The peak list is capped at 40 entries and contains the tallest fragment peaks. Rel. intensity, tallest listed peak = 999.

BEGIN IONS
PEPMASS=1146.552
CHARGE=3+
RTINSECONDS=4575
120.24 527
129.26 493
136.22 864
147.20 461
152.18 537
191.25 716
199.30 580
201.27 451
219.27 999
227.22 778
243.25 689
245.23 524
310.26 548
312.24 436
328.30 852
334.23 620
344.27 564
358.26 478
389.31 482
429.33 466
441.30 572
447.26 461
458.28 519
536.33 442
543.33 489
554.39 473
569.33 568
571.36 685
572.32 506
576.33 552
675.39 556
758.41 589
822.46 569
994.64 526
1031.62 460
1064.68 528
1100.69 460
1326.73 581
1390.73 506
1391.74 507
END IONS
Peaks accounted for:
147.20	y1
389.31	y3
536.33	y4
822.46	y7
1390.73	y12
219.27	b2
447.26	b4
576.33	b5
675.39	b6
1031.62	b9
191.25	a2
120.24	Imm-F
1391.74	y12 13C
Possible peptides:
1. AFLDEVDQLSQQNISMDLPETLQSQAM(+15.99)LEK [highly likely, 90%]
PTMs: oxidation on M27 | Elemental formula: C146H237N37O54S2 | Theoretical neutral mass: 3436.6378 Da | Share of listed intensity explained: 32% | Bonds covered: 10 of 29 | Taxon: Escherichia coli | Neutral mass: 3436.634 Da | Residues whose order the peaks leave open: A1-F2, L3-D4, D7-L9, S10-L18, P19-Q23, S24-A26, L28-E29

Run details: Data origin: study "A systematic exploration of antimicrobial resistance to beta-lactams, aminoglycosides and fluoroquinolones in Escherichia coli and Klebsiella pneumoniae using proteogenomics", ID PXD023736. Origin (species): Escherichia coli. The sample: material: cell pellet; medium: Mueller-Hinton II broth; time: overnight culture. Digestion enzyme: trypsin. Mass spectrometer: Orbitrap Fusion Lumos. Fragmentation method: HCD. Fragment masses are of low resolution, good to about 0.5 m/z.